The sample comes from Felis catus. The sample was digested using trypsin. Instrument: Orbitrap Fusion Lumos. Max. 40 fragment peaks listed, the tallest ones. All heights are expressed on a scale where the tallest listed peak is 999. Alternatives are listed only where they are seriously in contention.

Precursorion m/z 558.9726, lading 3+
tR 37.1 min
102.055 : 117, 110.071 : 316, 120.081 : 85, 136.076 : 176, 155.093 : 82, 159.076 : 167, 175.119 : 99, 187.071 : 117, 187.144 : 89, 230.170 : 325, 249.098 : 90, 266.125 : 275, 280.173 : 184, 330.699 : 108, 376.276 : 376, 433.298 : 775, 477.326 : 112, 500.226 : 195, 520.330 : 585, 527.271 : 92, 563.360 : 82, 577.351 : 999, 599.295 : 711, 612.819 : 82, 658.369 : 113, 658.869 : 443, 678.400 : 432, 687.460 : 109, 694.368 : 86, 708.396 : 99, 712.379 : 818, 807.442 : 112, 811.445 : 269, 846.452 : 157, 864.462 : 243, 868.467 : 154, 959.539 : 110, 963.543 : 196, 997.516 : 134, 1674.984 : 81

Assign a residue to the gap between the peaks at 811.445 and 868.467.
The spacing of 57.022 matches glycine (G), whose residue mass is 57.021.

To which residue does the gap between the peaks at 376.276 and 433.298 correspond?
Spacing 57.022 -> glycine (G), residue mass 57.021.

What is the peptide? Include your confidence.
  HQSFVLVGETGSGK(+229.16): 99%

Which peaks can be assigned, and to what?
| m/z | ion |
|---|---|
| 376.276 | y(1) +K(+229.16) |
| 433.298 | y(2) +G |
| 520.330 | y(3) +S |
| 577.351 | y(4) +G |
| 678.400 | y(5) +T |
| 807.442 | y(6) +E |
| 864.462 | y(7) +G |
| 266.125 | b(2) +HQ |
| 500.226 | b(4) +SF |
| 599.295 | b(5) +V |
| 712.379 | b(6) +L |
| 811.445 | b(7) +V |
| 868.467 | b(8) +G |
| 997.516 | b(9) +E |
| 280.173 | y(4)-H2O^2+ |
| 330.699 | y(5)-H2O^2+ |
| 846.452 | y(7)-H2O |
| 249.098 | b(2)-NH3 |
| 694.368 | b(6)-H2O |
| 159.076 | internal TG |
| 187.071 | internal GE |
| 102.055 | imm(E) |
| 110.071 | imm(H) |
| 120.081 | imm(F) |
| 230.170 | whole tag |

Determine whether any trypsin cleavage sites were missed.
None.

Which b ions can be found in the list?
b2, b4, b5, b6, b7, b8 and b9.